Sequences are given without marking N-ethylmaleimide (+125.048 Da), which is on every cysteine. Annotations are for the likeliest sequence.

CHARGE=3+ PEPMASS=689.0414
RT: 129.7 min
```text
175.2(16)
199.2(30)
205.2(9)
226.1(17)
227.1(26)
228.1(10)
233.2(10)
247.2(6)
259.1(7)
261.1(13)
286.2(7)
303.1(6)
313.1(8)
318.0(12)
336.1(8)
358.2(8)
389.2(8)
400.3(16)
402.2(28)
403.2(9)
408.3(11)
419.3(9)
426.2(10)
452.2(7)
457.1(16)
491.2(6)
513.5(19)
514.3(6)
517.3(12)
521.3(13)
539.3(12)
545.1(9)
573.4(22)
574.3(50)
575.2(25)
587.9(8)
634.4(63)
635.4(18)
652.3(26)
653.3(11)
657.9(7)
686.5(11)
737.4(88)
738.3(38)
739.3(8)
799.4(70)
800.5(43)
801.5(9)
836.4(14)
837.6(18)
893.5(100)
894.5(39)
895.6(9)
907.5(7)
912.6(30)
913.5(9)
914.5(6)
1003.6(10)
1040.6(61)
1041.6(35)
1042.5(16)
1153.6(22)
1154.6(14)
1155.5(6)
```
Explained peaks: y1 = 175.2 | a2 = 199.2 | b2 = 227.1 | y4^2 = 259.1 | y2-17 = 286.2 | y2 = 303.1 | y3 = 402.2 | y3 M+1 = 403.2 | b4 = 452.2 | b9^2 = 513.5 | y4 = 517.3 | b5 = 539.3 | y5 = 574.3 | y5 M+1 = 575.2 | b6 = 652.3 | b6 M+1 = 653.3 | y6 = 737.4 | y6 M+1 = 738.3 | b7 = 799.4 | b7 M+1 = 800.5 | y7 = 836.4 | y8 = 893.5 | y8 M+1 = 894.5 | b8 = 912.6 | b8 M+1 = 913.5 | y9 = 1040.6 | y9 M+1 = 1041.6 | y10 = 1153.6 | y10 M+1 = 1154.6
Plausible peptides:
- (+26)-VTPQSLFILFGVYGDVQR (prob. 0.80)

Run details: Organisms in this study: Homo sapiens and Mus musculus. Conditions of this sample: extract: in-gel tryptic digest. Proteins were digested with trypsin. These are HCD spectra acquired on Orbitrap Fusion Lumos. Fragment tolerance: 0.5 m/z.